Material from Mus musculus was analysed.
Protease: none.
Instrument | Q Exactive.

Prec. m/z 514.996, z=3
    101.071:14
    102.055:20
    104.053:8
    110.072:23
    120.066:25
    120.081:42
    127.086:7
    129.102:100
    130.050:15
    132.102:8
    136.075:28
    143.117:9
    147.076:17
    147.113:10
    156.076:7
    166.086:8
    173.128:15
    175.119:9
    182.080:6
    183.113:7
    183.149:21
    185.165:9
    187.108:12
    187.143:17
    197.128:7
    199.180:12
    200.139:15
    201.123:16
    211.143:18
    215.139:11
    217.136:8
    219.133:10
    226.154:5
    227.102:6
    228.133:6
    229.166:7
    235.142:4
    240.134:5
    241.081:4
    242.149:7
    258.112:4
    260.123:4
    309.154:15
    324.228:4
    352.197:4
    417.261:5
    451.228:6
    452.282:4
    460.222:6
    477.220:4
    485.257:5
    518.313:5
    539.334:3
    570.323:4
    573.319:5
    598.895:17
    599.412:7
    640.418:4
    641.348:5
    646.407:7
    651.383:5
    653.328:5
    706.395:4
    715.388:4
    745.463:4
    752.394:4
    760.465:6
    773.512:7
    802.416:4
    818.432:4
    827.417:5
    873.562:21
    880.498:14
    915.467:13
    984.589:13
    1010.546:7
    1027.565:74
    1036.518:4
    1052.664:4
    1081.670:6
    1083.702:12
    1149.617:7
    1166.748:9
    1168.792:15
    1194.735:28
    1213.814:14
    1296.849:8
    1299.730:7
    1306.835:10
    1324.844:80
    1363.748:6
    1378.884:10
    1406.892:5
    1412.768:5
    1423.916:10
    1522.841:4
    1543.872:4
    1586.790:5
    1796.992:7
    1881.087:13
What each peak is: 120.066 y1+ +T | 219.133 y2+ +V | 417.261 b3+ +RLF | 518.313 b4+ +T | 646.407 b5+ +K | 745.463 b6+ +V | 873.562 b7+ +K | 1083.702 b9+ +PL | 598.895 b10++ +L | 1324.844 b11+ +Q | 1423.916 b12+ +V | 102.055 y1-H2O+ | 201.123 y2-H2O+ | 127.086 b2-NH3++ | 1306.835 b11-H2O+ | 1406.892 b12-NH3+ | 1296.849 a11+ | 324.228 internal PLL | 452.282 internal PLLQ | 101.071 Q immonium | 120.081 F immonium
Ranking:
1. RLFTKVKPLLQVT: 99%
Mods: none | Calculated monoisotopic mass: 1541.9657 Da | Matched intensity: 28% | Backbone bonds with an ion: 9 of 12 | Observed mass: 1541.966 Da